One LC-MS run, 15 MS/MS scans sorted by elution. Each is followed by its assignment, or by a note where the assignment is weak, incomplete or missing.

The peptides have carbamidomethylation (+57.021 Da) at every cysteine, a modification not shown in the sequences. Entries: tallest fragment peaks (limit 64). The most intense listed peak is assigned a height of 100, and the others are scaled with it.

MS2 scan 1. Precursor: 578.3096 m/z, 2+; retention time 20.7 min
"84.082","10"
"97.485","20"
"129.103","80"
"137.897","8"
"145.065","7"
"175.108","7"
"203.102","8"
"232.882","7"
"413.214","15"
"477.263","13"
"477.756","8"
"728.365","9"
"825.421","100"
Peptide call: TTKPQAQPER, probability 90%
Error: +0.2 ppm; Cleavages seen: 3 of 9; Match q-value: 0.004; Organism: Mus musculus; Observed mass: 1154.605 Da; Order not fixed by the main ion series: Q5-R10
Peak labels: 84.08: immonium K-NH3 | 175.11: a2 | 203.10: b2 | 413.21: y7^2+ | 477.26: y8^2+ | 728.37: y6 | 825.42: y7

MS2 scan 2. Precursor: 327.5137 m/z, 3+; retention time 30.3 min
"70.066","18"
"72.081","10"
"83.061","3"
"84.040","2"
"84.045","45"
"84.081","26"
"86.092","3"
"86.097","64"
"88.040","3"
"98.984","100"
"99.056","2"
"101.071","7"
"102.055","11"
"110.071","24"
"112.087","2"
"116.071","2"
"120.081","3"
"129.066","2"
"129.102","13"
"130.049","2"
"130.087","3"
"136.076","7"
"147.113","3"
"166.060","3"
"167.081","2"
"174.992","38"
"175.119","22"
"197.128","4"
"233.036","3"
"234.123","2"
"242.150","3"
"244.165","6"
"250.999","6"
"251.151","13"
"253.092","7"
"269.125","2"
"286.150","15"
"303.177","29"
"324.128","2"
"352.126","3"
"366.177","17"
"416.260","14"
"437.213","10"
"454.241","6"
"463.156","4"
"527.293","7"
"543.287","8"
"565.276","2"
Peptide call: IHDAQLQR, probability 99%
Error: -0.7 ppm; Cleavages seen: 6 of 7; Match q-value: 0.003; Organism: Mus musculus; Observed mass: 979.519 Da; Order not fixed by the main ion series: I1-H2
Peak labels: 84.05: immonium Q-NH3 | 86.10: immonium L/I | 88.04: immonium D | 101.07: immonium Q | 110.07: immonium H | 112.09: immonium R-NH3 | 175.12: y1 | 251.15: b2 | 286.15: y2-NH3 | 303.18: y2 | 324.13: HDA internal | 366.18: b3 | 416.26: y3 | 437.21: b4 | 527.29: y4-NH3 | 565.28: b5

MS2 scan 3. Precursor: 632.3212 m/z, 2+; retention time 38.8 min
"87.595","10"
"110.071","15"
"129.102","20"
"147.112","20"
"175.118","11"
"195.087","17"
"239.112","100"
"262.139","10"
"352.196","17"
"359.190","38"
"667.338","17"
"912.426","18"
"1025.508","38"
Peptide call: THLSLSHEPDK, probability 99%
Error: +1.8 ppm; Cleavages seen: 5 of 10; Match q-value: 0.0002; Organism: Mus musculus; Observed mass: 1262.628 Da; Order not fixed by the main ion series: T1-H2, S4-E8
Peak labels: 110.07: immonium H | 129.10: y1-H2O | 147.11: y1 | 239.11: b2 | 262.14: y2 | 352.20: b3 | 359.19: y3 | 912.43: y8 | 1025.51: y9

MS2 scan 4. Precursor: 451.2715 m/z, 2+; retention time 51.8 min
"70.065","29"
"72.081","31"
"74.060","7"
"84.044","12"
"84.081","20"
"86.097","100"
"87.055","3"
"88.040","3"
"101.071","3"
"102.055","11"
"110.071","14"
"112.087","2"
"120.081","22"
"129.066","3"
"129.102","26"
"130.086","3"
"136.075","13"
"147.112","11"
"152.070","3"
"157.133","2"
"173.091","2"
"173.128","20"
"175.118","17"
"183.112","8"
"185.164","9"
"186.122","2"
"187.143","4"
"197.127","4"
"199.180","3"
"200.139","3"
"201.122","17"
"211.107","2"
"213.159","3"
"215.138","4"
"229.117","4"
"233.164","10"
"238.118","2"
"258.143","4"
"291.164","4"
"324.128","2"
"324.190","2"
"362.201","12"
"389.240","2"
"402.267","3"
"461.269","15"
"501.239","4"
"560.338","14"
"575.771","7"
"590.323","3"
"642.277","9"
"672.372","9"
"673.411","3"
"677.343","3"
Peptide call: EVIVVASGK, probability 99%
Error: +0.5 ppm; Cleavages seen: 6 of 8; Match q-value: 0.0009; Organism: Mus musculus; Observed mass: 900.528 Da; Order not fixed by the main ion series: E1-V2, S7-G8
Peak labels: 72.08: immonium V | 84.04: immonium E-H2O | 84.08: immonium K-NH3 | 86.10: immonium L/I | 102.06: a1 | 129.10: y1-H2O | 130.09: y1-NH3 | 147.11: y1 | 173.09: y4-NH3^2+ | 185.16: VI-CO internal | 186.12: y2-H2O | 201.12: a2 | 211.11: b2-H2O | 213.16: VI internal | 229.12: b2 | 258.14: VAS internal | 291.16: y3 | 324.19: b3-H2O | 362.20: y4 | 461.27: y5 | 560.34: y6

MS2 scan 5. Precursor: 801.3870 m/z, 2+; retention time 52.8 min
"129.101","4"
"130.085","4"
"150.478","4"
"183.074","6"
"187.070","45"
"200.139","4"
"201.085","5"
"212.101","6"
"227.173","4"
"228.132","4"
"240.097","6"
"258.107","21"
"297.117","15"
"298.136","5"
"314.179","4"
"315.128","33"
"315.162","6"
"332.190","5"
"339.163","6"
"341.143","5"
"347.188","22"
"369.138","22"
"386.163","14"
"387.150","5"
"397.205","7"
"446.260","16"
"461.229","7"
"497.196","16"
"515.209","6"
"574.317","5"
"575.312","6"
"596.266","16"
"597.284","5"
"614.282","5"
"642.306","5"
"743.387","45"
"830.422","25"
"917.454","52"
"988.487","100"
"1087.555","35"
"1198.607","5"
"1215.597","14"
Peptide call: EAGEQVASSPAEVAEK, probability 99%
Error: +0.9 ppm; Cleavages seen: 11 of 15; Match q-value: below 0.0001; Organism: Mus musculus; Observed mass: 1600.759 Da; Order not fixed by the main ion series: E1-A2, P10-A11, A14-K16
Peak labels: 129.10: y1-H2O | 130.09: y1-NH3 | 183.07: b2-H2O | 187.07: GE internal | 200.14: QV-CO internal | 201.09: b2 | 228.13: QV internal | 240.10: b3-H2O | 258.11: b3 | 297.12: GEQ-H2O internal | 298.14: PAE internal | 315.13: GEQ internal | 347.19: y3 | 369.14: b4-H2O | 386.16: AGEQ internal | 387.15: b4 | 397.21: PAEV internal | 446.26: y4 | 497.20: b5-H2O | 515.21: b5 | 575.31: y5 | 596.27: b6-H2O | 597.28: PAEVAE internal | 614.28: b6 | 743.39: y7 | 830.42: y8 | 917.45: y9 | 988.49: y10 | 1087.56: y11 | 1198.61: y12-NH3 | 1215.60: y12

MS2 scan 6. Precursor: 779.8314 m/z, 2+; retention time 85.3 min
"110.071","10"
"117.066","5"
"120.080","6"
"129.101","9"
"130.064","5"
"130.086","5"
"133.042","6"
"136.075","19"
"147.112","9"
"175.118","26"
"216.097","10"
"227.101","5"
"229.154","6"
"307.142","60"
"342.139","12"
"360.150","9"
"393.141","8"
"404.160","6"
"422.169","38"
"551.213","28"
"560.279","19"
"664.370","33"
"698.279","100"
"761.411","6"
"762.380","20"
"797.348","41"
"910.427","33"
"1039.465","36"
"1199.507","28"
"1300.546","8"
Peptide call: GSNTCELVFEDCK, probability 99%
Error: +2.8 ppm; Cleavages seen: 10 of 12; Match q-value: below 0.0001; Organism: Mus musculus; Observed mass: 1557.648 Da; Order not fixed by the main ion series: G1-N3
Peak labels: 117.07: a2 | 120.08: immonium F | 129.10: y1-H2O | 130.09: y1-NH3 | 133.04: immonium C(cam) | 147.11: y1 | 216.10: NT internal | 307.14: y2 | 342.14: b4-H2O | 360.15: b4 | 404.16: y3-H2O | 422.17: y3 | 551.21: y4 | 698.28: y5 | 797.35: y6 | 910.43: y7 | 1039.47: y8 | 1199.51: y9 | 1300.55: y10

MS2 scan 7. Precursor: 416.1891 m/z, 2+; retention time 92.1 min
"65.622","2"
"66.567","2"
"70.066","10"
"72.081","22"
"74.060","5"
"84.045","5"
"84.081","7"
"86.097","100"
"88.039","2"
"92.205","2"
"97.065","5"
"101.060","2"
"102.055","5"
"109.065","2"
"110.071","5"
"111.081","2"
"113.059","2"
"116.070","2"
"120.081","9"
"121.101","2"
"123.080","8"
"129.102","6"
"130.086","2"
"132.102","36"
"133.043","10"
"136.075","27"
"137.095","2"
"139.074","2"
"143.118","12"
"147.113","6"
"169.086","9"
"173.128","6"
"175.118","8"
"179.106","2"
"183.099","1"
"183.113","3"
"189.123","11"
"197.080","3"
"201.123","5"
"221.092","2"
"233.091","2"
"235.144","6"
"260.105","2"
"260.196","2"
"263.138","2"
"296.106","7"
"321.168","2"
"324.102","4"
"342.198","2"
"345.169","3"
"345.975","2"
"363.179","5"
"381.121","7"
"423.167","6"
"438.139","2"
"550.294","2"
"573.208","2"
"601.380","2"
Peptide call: YVCYGGL, probability 65%
Observed mass: 830.364 Da
Peak labels: 72.08: immonium V | 86.10: immonium L/I | 132.10: y1 | 133.04: immonium C(cam) | 136.08: immonium Y | 189.12: y2 | 221.09: YG internal | 235.14: a2 | 260.11: VC internal | 263.14: b2 | 296.11: CY-CO internal | 324.10: CY internal | 381.12: CYG internal | 423.17: b3

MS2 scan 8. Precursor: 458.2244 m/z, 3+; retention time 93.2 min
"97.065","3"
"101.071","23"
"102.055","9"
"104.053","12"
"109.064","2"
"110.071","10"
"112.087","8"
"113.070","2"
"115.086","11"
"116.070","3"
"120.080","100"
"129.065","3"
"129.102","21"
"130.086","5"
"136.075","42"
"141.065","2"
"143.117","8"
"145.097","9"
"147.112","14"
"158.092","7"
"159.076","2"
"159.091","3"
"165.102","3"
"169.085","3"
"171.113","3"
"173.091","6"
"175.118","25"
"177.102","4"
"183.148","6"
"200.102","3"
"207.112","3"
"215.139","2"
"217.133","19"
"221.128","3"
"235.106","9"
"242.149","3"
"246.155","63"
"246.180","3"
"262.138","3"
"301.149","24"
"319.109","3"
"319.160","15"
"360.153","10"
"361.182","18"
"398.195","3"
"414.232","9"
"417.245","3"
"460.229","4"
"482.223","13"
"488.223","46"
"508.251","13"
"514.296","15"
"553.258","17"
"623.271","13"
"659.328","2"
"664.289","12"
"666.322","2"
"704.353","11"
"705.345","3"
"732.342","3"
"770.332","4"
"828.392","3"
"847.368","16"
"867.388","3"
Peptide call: TAQIMFQAYGDK, probability 99%
Error: +1.5 ppm; Cleavages seen: 9 of 11; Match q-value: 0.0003; Organism: Mus musculus; Observed mass: 1371.651 Da; Order not fixed by the main ion series: T1-A2, F6-Q7
Peak labels: 101.07: immonium Q | 104.05: immonium M | 120.08: immonium F | 129.10: y1-H2O | 130.09: y1-NH3 | 136.08: immonium Y | 145.10: a2 | 147.11: y1 | 173.09: b2 | 262.14: y2 | 301.15: b3 | 319.16: y3 | 414.23: b4 | 482.22: y4 | 553.26: y5 | 664.29: y6-NH3 | 828.39: y7

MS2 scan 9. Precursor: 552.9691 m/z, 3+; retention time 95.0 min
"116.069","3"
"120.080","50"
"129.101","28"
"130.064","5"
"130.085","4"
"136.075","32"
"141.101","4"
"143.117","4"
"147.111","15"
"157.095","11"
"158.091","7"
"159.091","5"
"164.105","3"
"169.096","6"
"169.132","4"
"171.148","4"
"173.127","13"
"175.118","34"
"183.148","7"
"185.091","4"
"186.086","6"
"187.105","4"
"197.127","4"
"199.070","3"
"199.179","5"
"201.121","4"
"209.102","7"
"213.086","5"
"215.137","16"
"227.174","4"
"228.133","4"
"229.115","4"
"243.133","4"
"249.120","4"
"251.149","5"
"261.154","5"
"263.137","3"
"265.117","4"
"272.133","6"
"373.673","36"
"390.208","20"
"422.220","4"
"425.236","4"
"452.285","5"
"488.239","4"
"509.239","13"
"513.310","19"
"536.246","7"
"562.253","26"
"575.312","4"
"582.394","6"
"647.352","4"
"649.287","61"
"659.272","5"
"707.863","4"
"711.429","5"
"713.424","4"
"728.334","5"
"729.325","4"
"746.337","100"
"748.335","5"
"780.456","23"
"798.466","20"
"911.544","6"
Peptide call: KLLNLESLPSGDQSR, probability 99%
Error: +0.7 ppm; Cleavages seen: 8 of 14; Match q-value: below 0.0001; Organism: Mus musculus; Observed mass: 1655.885 Da; Order not fixed by the main ion series: K1-L5, G11-D12, Q13-S14
Peak labels: 157.10: PS-CO internal | 158.09: y1-NH3 | 169.13: b3-H2O^2+ | 173.13: SL-CO internal | 175.12: y1 | 185.09: PS internal | 199.18: LL-CO internal | 201.12: SL internal | 215.14: LE-CO internal | 227.17: LL internal | 228.13: LN internal | 243.13: LE internal | 373.67: y7^2+ | 390.21: y3 | 452.29: b4-NH3 | 562.25: y5 | 582.39: b5 | 649.29: y6 | 711.43: b6 | 728.33: y7-H2O | 746.34: y7 | 780.46: b7-H2O | 798.47: b7 | 911.54: b8

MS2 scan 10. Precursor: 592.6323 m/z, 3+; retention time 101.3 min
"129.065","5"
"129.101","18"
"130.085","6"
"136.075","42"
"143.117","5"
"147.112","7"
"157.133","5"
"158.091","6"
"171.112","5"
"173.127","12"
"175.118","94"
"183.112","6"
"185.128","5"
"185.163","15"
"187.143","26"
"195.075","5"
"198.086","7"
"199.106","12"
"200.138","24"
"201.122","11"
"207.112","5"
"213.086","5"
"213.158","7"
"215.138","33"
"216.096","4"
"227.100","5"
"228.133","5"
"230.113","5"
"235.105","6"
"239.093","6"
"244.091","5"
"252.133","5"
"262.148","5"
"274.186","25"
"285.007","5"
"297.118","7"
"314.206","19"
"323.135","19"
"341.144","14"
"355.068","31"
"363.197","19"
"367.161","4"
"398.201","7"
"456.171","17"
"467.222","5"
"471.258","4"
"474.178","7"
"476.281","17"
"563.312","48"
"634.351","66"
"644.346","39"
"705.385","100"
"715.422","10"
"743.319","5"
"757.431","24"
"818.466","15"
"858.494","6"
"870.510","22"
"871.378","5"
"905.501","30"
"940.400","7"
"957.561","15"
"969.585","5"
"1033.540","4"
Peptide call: ETQDPTAQSLAASLSTR, probability 99%
Error: +3.0 ppm; Cleavages seen: 10 of 16; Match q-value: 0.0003; Organism: Mus musculus; Observed mass: 1774.875 Da; Order not fixed by the main ion series: E1-D4, P5-A7, S15-T16
Peak labels: 157.13: LA-CO internal | 158.09: y1-NH3 | 171.11: PT-CO internal | 173.13: SL-CO internal | 175.12: y1 | 183.11: SL-H2O internal | 185.13: LA internal | 198.09: QS-H2O internal | 199.11: PT internal | 201.12: SL internal | 213.09: b2-H2O | 216.10: QS internal | 230.11: TQ internal | 244.09: QD internal | 341.14: b3-H2O | 363.20: y3 | 398.20: PTAQ internal | 456.17: b4-H2O | 474.18: b4 | 476.28: y4 | 563.31: y5 | 634.35: y6 | 705.39: y7 | 743.32: b7 | 818.47: y8 | 871.38: b8 | 905.50: y9 | 940.40: b9-H2O

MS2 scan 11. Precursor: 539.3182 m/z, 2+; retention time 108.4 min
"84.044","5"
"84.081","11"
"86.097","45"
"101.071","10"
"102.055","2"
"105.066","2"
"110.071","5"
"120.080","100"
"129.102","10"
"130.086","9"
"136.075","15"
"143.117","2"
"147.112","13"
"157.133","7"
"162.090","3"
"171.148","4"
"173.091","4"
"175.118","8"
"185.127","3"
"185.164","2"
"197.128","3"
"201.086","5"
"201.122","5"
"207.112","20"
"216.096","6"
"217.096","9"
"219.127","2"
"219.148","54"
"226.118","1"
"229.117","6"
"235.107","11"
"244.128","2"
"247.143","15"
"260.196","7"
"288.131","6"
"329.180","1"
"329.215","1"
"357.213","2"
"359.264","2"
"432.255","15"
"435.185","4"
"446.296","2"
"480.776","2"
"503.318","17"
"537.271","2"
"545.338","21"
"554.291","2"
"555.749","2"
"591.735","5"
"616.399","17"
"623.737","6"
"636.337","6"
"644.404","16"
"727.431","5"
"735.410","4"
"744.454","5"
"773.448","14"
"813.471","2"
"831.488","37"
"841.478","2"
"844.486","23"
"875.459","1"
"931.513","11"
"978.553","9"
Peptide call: VFSQLGSVLK, probability 99%
Error: -1.1 ppm; Cleavages seen: 9 of 9; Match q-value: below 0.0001; Organism: Mus musculus; Observed mass: 1076.622 Da; Order not fixed by the main ion series: none
Peak labels: 84.04: immonium Q-NH3 | 84.08: immonium K-NH3 | 86.10: immonium L/I | 101.07: immonium Q | 120.08: immonium F | 129.10: y1-H2O | 130.09: y1-NH3 | 147.11: y1 | 216.10: SQ internal | 219.15: a2 | 226.12: GSV-H2O internal | 244.13: GSV internal | 247.14: b2 | 260.20: y2 | 329.18: SQL internal | 357.21: LGSV internal | 359.26: y3 | 446.30: y4 | 480.78: y9-H2O^2+ | 503.32: y5 | 616.40: y6 | 727.43: y7-NH3 | 744.45: y7 | 813.47: y8-H2O | 831.49: y8 | 931.51: b9 | 978.55: y9
Likely interfering peptide: FSAEVLGSLR (2+, m/z 539.80): 175.12: y1 | 235.11: b2 | 432.26: y4 | 435.19: b4 | 545.34: y5 | 644.40: y6 | 773.45: y7 | 844.49: y8

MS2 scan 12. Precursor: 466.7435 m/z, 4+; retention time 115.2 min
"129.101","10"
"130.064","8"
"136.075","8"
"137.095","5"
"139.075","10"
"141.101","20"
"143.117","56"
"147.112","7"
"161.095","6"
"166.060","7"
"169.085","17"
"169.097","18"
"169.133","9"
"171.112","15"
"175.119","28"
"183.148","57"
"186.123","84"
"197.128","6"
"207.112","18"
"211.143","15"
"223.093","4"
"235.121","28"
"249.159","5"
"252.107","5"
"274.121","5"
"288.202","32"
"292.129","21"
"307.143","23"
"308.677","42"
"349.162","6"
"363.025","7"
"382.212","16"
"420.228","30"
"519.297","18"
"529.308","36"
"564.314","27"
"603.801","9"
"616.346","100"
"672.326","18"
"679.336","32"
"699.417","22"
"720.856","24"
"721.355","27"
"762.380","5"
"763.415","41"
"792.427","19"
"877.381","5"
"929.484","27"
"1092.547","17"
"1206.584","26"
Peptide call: NVPLPHNYHIDFEIR, probability 99%
Error: +1.1 ppm; Cleavages seen: 10 of 14; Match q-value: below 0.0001; Observed mass: 1862.945 Da; Order not fixed by the main ion series: N1-L4, F12-E13
Peak labels: 136.08: immonium Y | 175.12: y1 | 186.12: a2 | 288.20: y2 | 349.16: PHN internal | 564.31: y4 | 603.80: y9^2+ | 672.33: y10^2+ | 679.34: y5 | 720.86: y11^2+ | 721.36: y11^2+ isotope | 792.43: y6 | 929.48: y7 | 1092.55: y8 | 1206.58: y9
Likely interfering peptide: GIFPVLCK (2+, m/z 467.26): 147.11: y1 | 171.11: b2 | 307.14: y2 | 420.23: y3 | 519.30: y4 | 616.35: y5 | 763.42: y6

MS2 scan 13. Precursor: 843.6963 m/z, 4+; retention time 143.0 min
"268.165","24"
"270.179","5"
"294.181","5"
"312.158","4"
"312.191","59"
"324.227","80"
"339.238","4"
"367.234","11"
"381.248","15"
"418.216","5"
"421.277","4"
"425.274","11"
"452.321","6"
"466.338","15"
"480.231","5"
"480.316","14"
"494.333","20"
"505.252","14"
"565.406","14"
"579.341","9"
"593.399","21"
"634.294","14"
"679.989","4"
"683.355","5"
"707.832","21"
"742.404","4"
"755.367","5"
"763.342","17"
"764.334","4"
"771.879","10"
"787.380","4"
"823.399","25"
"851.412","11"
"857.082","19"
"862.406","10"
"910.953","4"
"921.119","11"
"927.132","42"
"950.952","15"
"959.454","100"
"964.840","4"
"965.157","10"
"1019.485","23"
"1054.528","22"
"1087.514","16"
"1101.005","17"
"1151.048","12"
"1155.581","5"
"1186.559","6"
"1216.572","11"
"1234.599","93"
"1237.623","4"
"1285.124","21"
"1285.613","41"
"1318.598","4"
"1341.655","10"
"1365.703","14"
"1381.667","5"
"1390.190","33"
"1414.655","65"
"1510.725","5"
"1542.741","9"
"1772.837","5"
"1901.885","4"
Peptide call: LGVPLLPLTPAVYHGATEKPTEQPVEESGWR, probability 99%
Error: -0.0 ppm; Cleavages seen: 21 of 30; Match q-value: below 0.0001; Organism: Mus musculus; Observed mass: 3370.756 Da; Order not fixed by the main ion series: L1-V3, P10-V12, G15-A16, T17-E18, P20-T21, G29-R31
Peak labels: 268.17: PAV internal | 270.18: b3 | 294.18: PLT-H2O internal | 312.19: PLT internal | 324.23: PLL internal | 339.24: a4 | 367.23: b4 | 418.22: y3 | 421.28: PLLP internal | 425.27: LPLT internal | 452.32: a5 | 480.23: y8^2+ | 480.32: b5 | 505.25: y4 | 565.41: a6 | 593.40: b6 | 634.29: y5 | 679.99: y18^3+ | 707.83: y12^2+ | 763.34: y6 | 771.88: y13^2+ | 823.40: y22^3+ | 857.08: y23^3+ | 862.41: y7 | 927.13: y25^3+ | 950.95: y17^2+ | 959.45: y8 | 1019.49: y18^2+ | 1087.51: y9 | 1101.01: y19^2+ | 1216.57: y10 | 1234.60: y22^2+ | 1285.12: y23^2+ | 1341.66: y24^2+ | 1381.67: y25-NH3^2+ | 1390.19: y25^2+ | 1414.66: y12 | 1542.74: y13 | 1772.84: y15

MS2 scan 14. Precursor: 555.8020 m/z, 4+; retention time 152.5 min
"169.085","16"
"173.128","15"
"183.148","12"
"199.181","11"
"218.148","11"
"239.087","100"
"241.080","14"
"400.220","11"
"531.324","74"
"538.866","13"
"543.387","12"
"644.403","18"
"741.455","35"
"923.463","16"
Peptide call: ISQAEEDDQQLLGHLLLVAK, probability 60%
Observed mass: 2219.179 Da
Peak labels: 173.13: a2 | 218.15: y2 | 400.22: b4 | 538.87: y10^2+ | 543.39: y5

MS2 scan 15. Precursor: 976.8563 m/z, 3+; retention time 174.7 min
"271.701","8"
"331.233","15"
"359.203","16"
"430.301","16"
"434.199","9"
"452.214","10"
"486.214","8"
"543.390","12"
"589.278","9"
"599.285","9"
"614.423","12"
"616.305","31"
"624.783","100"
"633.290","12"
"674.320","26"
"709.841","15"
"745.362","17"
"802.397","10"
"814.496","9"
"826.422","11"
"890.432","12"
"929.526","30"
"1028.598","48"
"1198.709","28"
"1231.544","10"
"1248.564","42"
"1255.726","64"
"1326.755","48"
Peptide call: VAGM[+15.9949]LQNFEGNAVAAIAGGLVDAEALVALK, probability 90%
Error: +1.5 ppm; Cleavages seen: 12 of 29; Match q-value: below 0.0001; Organism: Mus musculus; Observed mass: 2927.547 Da; Order not fixed by the main ion series: V1-Q6, N7-A12, V13-I16, G19-L20, A23-E24, A28-K30
Peak labels: 331.23: y3 | 430.30: y4 | 543.39: y5 | 599.29: b6-NH3 | 614.42: y6 | 616.31: b6 | 814.50: y8 | 929.53: y9 | 1028.60: y10 | 1198.71: y12 | 1231.54: b12-NH3 | 1248.56: b12 | 1255.73: y13 | 1326.76: y14

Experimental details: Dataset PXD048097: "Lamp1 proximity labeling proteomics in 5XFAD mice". Sample source (organism): Mus musculus. Digestion of the proteins employed trypsin. These are HCD spectra acquired on Q Exactive.